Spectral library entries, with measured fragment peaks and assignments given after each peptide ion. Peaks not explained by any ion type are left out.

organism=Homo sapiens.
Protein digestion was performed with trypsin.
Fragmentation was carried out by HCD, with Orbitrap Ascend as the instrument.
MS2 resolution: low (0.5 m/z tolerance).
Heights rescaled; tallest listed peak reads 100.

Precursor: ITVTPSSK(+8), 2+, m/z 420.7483
155.03 / 15 y1; 187.12 / 27 a2; 197.09 / 17 b2-H2O; 215.12 / 14 b2; 242.11 / 18 y2; 329.16 / 14 y3; 408.19 / 14 y4-H2O; 426.21 / 100 y4
527.34 / 40 y5; 626.36 / 39 y6; 727.46 / 73 y7
Estimated probability: 0.99

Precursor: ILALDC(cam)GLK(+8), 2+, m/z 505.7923
155.04 / 9 y1; 199.16 / 35 a2; 227.11 / 17 b2; 268.11 / 3 y2; 280.17 / 3 b3-H2O; 298.15 / 15 b3; 325.17 / 5 y3; 600.30 / 14 y5
713.47 / 22 y6; 784.45 / 100 y7; 785.53 / 5 y7 13C; 897.54 / 26 y8
Estimated probability: 0.99

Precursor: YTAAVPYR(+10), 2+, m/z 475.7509
185.13 / 13 y1; 237.11 / 29 a2; 265.07 / 9 b2; 318.16 / 9 b3-H2O; 427.22 / 14 y3-H2O; 445.29 / 27 y3; 544.37 / 13 y4; 615.45 / 32 y5
686.46 / 100 y6; 787.46 / 31 y7
Estimated probability: 0.99

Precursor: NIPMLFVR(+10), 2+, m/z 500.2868
120.08 / 3 immonium F; 185.07 / 5 y1; 200.08 / 40 a2; 228.07 / 4 b2; 386.71 / 17 y6 2+; 413.23 / 2 y3-H2O; 431.26 / 6 y3; 544.35 / 23 y4
675.45 / 22 y5; 754.48 / 5 y6-H2O; 772.55 / 100 y6
Estimated probability: 0.99

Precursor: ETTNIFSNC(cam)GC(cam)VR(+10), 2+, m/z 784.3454
185.06 / 10 y1; 284.22 / 11 y2; 314.05 / 6 b3-H2O; 388.21 / 10 y6 2+; 428.13 / 11 b4-H2O; 446.18 / 7 b4; 496.30 / 6 y8-H2O 2+; 501.26 / 13 y4
531.24 / 5 a5; 541.32 / 8 b5-H2O; 559.30 / 5 b5; 643.24 / 5 y5-H2O; 661.26 / 9 y5; 862.41 / 45 y7; 992.43 / 5 y8-NH3; 1009.48 / 100 y8
1010.39 / 5 y8 13C; 1122.51 / 11 y9; 1236.56 / 8 y10
Estimated probability: 0.99

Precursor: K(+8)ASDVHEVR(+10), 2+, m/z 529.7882
185.08 / 17 y1; 190.08 / 9 b2-H2O; 284.12 / 23 y2; 410.32 / 11 b4; 413.07 / 15 y3; 426.30 / 40 y7 2+; 461.69 / 39 y8 2+; 520.79 / 100 p-H2O 2+
550.41 / 23 y4; 649.41 / 43 y5; 650.50 / 11 y5 13C; 764.42 / 33 y6; 775.38 / 10 b7; 833.51 / 8 y7-H2O; 851.46 / 96 y7; 852.50 / 8 y7 13C
874.37 / 7 b8; 922.52 / 83 y8
Estimated probability: 0.99